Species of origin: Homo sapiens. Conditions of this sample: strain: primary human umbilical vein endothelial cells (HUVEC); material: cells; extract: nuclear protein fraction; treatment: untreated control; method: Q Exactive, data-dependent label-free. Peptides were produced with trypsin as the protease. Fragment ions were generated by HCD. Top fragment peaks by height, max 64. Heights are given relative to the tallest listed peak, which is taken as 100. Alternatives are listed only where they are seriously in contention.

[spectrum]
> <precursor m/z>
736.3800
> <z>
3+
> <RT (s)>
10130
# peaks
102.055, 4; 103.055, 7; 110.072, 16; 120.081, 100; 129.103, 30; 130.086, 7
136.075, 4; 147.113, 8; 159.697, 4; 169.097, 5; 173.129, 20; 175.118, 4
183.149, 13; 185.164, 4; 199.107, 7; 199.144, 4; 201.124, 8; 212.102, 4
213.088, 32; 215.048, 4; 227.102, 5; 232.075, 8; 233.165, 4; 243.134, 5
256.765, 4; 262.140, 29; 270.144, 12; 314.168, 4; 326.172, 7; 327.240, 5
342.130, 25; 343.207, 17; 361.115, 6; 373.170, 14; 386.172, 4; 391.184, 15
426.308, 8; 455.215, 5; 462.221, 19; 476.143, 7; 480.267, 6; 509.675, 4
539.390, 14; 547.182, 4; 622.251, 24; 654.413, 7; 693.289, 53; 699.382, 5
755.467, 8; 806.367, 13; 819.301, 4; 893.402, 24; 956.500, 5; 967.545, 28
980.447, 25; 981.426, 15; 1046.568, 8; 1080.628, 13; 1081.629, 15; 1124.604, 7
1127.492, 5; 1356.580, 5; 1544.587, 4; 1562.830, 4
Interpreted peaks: y1 +K (147.113), y2 +D (262.140), y3 +E (391.184), y4 +A (462.221), y5 +C(cam) (622.251), y6 +A (693.289), y7 +I (806.367), y8 +S (893.402), y9 +S (980.447), y10 +F (1127.492), b3 +KVV (327.240), b4 +V (426.308), b5 +I (539.390), b6 +D (654.413), b7 +T (755.467), b9 +PD (967.545), b10 +L (1080.628), y1-H2O (129.103), y1-NH3 (130.086), y3-H2O (373.170), internal-SI-CO (173.129), internal-TP (199.107), internal-VV (199.144), internal-SI (201.124), internal-PD (213.088), internal-AC(cam) (232.075), internal-PDL (326.172), internal-C(cam)AE (361.115), internal-C(cam)AED (476.143), Imm-E (102.055), Imm-F (120.081), b10 isotope (1081.629)
Rank 1: KVVVIDTPDLFSSIAC(cam)AEDK - firm
Formula: C97H159N23O33S | Calculated mass: 2206.1191 Da | Precursor mass error: -0.4 ppm | Backbone bonds with an ion: 16 of 19 | Protein match: GTPase IMAP family member 8 (GIMAP8, Q8ND71) | Residues: 60-79